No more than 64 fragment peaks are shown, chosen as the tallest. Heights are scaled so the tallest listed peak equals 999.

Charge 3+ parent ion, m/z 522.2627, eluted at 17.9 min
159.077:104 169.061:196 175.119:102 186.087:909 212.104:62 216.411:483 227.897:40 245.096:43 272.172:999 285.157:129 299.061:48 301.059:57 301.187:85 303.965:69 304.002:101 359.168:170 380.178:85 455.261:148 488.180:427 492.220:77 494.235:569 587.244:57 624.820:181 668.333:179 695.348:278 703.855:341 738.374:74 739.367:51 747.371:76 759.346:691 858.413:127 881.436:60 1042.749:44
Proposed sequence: ASASPRQEPGEPGGPK
Chance of being right: 0.90
Close rivals: none close
Modifications: none
Molecular formula: C65H105N21O24
Calculated mass: 1563.7641 Da
Mass error: +1.4 ppm
Protein: Jupiter microtubule associated homolog 2 (JPT2, A0AAA9SSJ4)
Taxon: Bos taurus
Neutral mass: 1563.766 Da
Matched peaks: 301.187 is y3 | 455.261 is y5 | 738.374 is y8 | 624.820 is y12^2+ | 668.333 is y13^2+ | 703.855 is y14^2+ | 747.371 is y15^2+ | 159.077 is b2 | 695.348 is y14-NH3^2+ | 212.104 is b3-H2O

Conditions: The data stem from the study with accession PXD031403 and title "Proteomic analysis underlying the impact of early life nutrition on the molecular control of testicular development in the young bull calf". Source species: Bos taurus. Recorded for this sample: material: testes parenchyma. Enzyme: trypsin. Spectra were recorded on Q Exactive using HCD fragmentation.